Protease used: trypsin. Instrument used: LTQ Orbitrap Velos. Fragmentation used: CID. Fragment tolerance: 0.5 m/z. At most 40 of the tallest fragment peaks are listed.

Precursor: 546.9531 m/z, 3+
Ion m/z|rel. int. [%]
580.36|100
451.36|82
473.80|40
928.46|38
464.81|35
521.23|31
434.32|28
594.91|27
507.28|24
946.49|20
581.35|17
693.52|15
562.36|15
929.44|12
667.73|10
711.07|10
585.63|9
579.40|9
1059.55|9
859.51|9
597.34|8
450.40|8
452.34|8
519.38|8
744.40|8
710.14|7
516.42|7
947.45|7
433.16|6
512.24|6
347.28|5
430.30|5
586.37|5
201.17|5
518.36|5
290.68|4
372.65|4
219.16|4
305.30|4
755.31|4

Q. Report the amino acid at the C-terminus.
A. The residue is lysine (K).

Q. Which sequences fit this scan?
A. (itraq8)-EYM(ox)DSLEK(itraq8)
Confidence in the match: 0.99

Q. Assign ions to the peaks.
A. 290.68 is y2++, 347.28 is y3++, 430.30 is b4++, 434.32 is b1, 451.36 is y1, 452.34 is y1 iso1, 464.81 is b5-H2O++, 473.80 is b5++, 562.36 is y2-H2O, 579.40 is b2-H2O, 580.36 is y2, 581.35 is y2 iso1, 597.34 is b2, 693.52 is y3, 744.40 is b3, 859.51 is b4, 928.46 is b5-H2O, 929.44 is b5-H2O iso1, 946.49 is b5, 947.45 is b5 iso1, 1059.55 is b6

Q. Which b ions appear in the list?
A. b1, b2, b3, b4, b5 and b6.

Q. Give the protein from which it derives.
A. Cyclic AMP-responsive element-binding protein 3-like protein 2 (Creb3l2, Q6QDP7, Rattus norvegicus), residues 317 to 324; number of other genes with the same peptide: 1.

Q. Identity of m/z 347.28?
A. m/z 347.28 is assigned as y3++, that is, the last 3 residues (LEK), charge 2+.

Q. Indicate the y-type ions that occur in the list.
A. y1, y2 and y3.